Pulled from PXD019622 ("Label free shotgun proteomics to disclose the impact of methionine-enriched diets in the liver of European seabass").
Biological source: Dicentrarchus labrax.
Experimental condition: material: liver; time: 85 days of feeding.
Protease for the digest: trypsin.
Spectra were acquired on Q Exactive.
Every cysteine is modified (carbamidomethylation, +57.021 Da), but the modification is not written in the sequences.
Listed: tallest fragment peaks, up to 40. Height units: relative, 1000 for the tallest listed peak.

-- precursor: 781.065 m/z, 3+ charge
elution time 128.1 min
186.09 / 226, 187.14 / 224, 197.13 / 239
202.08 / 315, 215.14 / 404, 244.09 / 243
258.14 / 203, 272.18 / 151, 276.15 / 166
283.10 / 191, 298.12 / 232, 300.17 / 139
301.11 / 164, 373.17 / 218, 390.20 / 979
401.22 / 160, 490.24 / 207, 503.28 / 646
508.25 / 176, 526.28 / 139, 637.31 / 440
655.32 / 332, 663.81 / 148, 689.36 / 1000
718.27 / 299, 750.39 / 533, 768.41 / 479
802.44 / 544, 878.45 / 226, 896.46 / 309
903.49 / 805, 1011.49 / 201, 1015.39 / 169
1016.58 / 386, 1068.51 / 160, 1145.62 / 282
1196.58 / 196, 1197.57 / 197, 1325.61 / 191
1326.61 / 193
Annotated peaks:
276.15,y2 +EK
390.20,y3 +N
503.28,y4 +I
689.36,y5 +W
802.44,y6 +L
903.49,y7 +T
1016.58,y8 +L
1145.62,y9 +E
508.25,b4
655.32,b5 +F
768.41,b6 +L
896.46,b7 +Q
1011.49,b8 +D
1068.51,b9 +G
1196.58,b10 +Q
1325.61,b11 +E
258.14,y2-18
373.17,y3-17
490.24,b4-18
637.31,b5-18
750.39,b6-18
878.45,b7-18
215.14,a2
186.09,internal-GQ
244.09,internal-QD
272.18,internal-LW-28
300.17,internal-LW
301.11,internal-QDG
401.22,internal-TLW
526.28,internal-LQHF
1326.61,b11 M+1
Proposed sequence: ELQHFLQDGQELTLWINEK
Certainty: confident
Chemical formula: C106H161N27O33 | Calculated mass: 2340.1750 Da | Share of listed intensity explained: 84% | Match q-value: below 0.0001 | Species: Dicentrarchus labrax | Precursor neutral mass: 2340.173 Da | Residues whose order the peaks leave open: E1-H4, E18-K19